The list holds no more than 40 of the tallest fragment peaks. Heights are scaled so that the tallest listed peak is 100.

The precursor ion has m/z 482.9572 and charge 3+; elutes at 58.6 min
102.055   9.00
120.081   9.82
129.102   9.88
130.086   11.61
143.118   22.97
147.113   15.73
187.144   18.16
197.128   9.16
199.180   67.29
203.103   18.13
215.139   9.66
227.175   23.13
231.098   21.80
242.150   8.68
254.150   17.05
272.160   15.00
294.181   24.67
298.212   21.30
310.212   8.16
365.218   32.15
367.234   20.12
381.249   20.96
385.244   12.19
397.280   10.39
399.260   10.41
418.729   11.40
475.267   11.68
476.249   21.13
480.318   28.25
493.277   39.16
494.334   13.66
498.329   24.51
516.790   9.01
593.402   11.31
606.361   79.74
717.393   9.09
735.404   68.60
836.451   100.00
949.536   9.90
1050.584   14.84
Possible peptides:
- LIAVTITEIQAFK (very high)
Molecular formula: C68H115N15O19; Monoisotopic mass: 1445.8494 Da; Intensity explained: 89%; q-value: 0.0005; Taxon: Caenorhabditis elegans
Annotated peaks: 147.113 y1; 294.181 y2; 365.218 y3; 493.277 y4; 606.361 y5; 735.404 y6; 836.451 y7; 418.729 y7++; 949.536 y8; 475.267 y8++; 1050.584 y9; 227.175 b2; 298.212 b3; 397.280 b4; 498.329 b5; 129.102 y1-H2O; 130.086 y1-NH3; 476.249 y4-NH3; 717.393 y6-H2O; 516.790 y9-H2O++; 480.318 b5-H2O; 593.402 b6-H2O; 199.180 a2; 187.144 internal TI-CO; 197.128 internal TI-H2O; 203.103 internal TE-CO; 215.139 internal TI; 231.098 internal TE; 242.150 internal IQ; 254.150 internal AVT-H2O; 272.160 internal AVT; 385.244 internal IAVT; 102.055 imm. E; 120.081 imm. F

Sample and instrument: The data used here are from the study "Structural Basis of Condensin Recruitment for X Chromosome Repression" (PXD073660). The sample derives from Caenorhabditis elegans. Recombinant proteins cross-linked with 0.5 mM BS3, cross-linked bands excised from SDS-PAGE, in-gel trypsin digest; Vanquish Neo with 50 cm µPAC Neo column, 60 min gradient; Orbitrap Ascend DDA, stepped HCD. Experimental condition: treatment: BS3 cross-linking; dose: 0.5 mM BS3; extract: in-gel trypsin digest of cross-linked bands. The sample was digested using trypsin. Instrument = Orbitrap Ascend.